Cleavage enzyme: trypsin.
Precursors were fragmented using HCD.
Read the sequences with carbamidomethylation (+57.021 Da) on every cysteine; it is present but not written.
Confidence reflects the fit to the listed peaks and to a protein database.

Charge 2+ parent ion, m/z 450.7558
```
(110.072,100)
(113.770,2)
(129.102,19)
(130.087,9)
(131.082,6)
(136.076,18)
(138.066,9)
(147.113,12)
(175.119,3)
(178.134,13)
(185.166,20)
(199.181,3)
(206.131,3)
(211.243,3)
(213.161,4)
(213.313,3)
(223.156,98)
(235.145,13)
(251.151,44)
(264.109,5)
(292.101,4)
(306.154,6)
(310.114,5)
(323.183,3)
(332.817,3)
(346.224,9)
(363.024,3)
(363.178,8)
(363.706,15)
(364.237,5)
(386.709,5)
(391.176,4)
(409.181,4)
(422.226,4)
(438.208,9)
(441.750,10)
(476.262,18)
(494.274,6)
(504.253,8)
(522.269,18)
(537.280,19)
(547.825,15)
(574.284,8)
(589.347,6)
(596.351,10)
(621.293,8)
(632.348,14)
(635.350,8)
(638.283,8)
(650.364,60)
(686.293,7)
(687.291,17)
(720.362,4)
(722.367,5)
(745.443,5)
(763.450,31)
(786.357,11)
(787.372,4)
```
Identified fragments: no assignments
Peptide: none found
Measured neutral mass: 899.497 Da